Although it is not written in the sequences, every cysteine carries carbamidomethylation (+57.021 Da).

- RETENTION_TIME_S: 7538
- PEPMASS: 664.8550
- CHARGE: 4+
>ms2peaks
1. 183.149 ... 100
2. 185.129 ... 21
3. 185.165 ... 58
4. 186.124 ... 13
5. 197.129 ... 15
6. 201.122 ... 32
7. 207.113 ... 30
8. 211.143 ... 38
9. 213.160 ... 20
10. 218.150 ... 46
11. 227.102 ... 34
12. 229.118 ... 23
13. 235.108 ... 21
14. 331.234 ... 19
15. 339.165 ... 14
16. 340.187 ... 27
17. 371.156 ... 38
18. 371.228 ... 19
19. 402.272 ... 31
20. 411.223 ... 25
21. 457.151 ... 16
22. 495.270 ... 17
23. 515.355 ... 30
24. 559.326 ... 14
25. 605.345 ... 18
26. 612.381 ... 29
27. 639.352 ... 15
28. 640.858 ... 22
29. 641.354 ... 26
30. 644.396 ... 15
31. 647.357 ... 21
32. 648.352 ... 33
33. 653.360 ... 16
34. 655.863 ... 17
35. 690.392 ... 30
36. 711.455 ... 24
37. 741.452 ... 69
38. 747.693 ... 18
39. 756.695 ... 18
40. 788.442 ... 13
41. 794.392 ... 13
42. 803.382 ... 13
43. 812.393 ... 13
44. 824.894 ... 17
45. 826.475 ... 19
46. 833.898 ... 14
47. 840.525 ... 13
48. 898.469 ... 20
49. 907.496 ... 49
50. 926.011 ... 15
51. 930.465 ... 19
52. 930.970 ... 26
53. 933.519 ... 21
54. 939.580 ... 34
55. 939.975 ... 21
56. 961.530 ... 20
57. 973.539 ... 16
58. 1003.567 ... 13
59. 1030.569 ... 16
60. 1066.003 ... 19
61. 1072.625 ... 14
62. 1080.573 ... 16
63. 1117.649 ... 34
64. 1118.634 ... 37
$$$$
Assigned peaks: 183.149 (a(2)), 201.122 (y(2)-NH3), 211.143 (b(2)), 218.150 (y(2)), 331.234 (y(3)), 340.187 (internal-PEI), 371.228 (y(7)++), 402.272 (y(4)), 411.223 (internal-PEIA), 495.270 (b(4)), 515.355 (y(5)), 644.396 (y(6)), 741.452 (y(7)), 840.525 (y(8)), 926.011 (y(18)-NH3++), 939.580 (y(9))
Suggested sequence: PIFHYMGTSTFANHIVVPEIALAK
Estimated confidence: 0.90
Mods: none | Formula: C125H190N30O32S | Monoisotopic mass: 2655.3883 Da | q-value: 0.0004 | From protein: S-(hydroxymethyl)glutathione dehydrogenase (frmA, Q1LDY0) | Position in protein: 131-154 | Species: Cupriavidus metallidurans

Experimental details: The biological material was derived from Cupriavidus metallidurans CH34. Recorded for this sample: medium: Tris-buffered mineral salt medium with sodium gluconate. Digest: trypsin. Acquisition: HCD on Orbitrap Exploris 480.